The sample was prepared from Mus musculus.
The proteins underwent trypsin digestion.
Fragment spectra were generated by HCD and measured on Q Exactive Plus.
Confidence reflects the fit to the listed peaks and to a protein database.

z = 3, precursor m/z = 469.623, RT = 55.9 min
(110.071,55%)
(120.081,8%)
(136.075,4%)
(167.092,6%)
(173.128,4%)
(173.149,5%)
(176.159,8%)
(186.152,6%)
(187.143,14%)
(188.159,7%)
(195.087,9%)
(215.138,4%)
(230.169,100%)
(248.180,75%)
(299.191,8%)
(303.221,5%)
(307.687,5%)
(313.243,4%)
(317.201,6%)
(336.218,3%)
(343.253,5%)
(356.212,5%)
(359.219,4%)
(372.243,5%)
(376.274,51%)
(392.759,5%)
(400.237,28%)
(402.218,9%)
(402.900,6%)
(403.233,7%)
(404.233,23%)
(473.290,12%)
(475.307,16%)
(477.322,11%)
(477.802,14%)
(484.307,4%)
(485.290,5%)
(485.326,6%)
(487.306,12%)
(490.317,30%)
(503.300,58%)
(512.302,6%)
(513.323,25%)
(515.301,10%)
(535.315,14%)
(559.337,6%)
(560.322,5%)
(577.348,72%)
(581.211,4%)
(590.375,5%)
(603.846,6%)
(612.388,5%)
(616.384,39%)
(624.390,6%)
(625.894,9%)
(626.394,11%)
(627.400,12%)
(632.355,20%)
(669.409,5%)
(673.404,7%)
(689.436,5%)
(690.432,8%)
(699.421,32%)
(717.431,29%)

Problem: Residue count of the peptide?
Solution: Length: 9 residues.

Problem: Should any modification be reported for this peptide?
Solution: Yes. Present: a TMT 6/10/11-plex tag on the N-terminus and a TMT 6/10/11-plex tag on K9.

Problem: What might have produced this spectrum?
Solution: [TMT6plex]-SSVLTISNK[TMT6plex] (prob. 99%)

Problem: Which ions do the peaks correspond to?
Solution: 376.274 is y1 +K[TMT6plex]; 490.317 is y2 +N; 577.348 is y3 +S; 690.432 is y4 +I; 317.201 is b1 +[TMT6plex]-S; 404.233 is b2 +S; 503.300 is b3 +V; 616.384 is b4 +L; 717.431 is b5 +T; 473.290 is y2-NH3; 559.337 is y3-H2O; 560.322 is y3-NH3; 673.404 is y4-NH3; 485.290 is b3-H2O; 699.421 is b5-H2O; 475.307 is a3; 689.436 is a5; 187.143 is int(LT-CO); 215.138 is int(LT); 230.169 is intact tag